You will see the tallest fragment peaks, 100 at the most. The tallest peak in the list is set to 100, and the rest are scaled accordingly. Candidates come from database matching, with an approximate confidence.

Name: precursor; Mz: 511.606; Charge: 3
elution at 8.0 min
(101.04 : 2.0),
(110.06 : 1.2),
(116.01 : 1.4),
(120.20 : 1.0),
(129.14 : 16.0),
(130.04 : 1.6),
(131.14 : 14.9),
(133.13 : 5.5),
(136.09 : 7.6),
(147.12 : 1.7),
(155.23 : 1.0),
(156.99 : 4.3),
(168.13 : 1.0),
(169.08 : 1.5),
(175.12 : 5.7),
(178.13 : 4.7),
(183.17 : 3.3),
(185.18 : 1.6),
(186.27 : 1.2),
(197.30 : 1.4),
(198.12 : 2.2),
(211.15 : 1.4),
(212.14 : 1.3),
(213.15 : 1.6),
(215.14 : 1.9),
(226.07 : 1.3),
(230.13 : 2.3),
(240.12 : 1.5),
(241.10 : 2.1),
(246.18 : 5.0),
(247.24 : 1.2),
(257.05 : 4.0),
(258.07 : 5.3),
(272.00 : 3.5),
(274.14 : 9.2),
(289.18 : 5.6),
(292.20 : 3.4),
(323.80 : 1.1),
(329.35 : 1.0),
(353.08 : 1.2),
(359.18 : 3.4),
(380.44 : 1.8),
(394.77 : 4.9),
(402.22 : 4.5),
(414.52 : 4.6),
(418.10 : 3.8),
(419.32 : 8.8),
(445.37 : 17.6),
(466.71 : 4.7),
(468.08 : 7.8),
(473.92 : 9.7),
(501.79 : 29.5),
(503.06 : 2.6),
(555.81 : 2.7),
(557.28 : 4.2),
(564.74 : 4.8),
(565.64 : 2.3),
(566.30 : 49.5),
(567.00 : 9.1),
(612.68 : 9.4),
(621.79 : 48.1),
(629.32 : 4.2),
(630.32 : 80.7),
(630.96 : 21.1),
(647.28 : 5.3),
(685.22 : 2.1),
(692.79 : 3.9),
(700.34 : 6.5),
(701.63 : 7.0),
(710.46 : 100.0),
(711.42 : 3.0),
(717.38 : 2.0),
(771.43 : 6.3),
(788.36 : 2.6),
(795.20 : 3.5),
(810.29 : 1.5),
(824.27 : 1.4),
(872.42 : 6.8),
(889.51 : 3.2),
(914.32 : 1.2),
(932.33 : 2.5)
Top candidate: IC[Carbamidomethyl]QELTAAARPFR
P(correct): 99%
Modifications: carbamidomethylation on C2
Calculated monoisotopic mass: 1531.7929 Da
Intensity explained: 60%
Bond coverage: 9 of 12
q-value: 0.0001
Residues whose order the peaks leave open: A8-R10, P11-F12
Labelled peaks:
m/z 175.12: y1
m/z 419.32: y3
m/z 359.18: y6^2
m/z 394.77: y7^2
m/z 889.51: y8
m/z 445.37: y8^2
m/z 501.79: y9^2
m/z 566.30: y10^2
m/z 630.32: y11^2
m/z 710.46: y12^2
m/z 473.92: y12^3
m/z 274.14: b2
m/z 629.32: y5-17
m/z 246.18: a2
m/z 621.79: y11-18^2 or y11-17^2

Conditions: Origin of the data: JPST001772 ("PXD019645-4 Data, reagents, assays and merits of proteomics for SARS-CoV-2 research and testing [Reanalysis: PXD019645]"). Cell lysates digested, fractionated, analysed by LC-MS/MS on an Orbitrap Fusion Lumos. Digestion of the proteins employed trypsin. Source instrument: Orbitrap Fusion Lumos. MS2 resolution: low (0.5 m/z tolerance).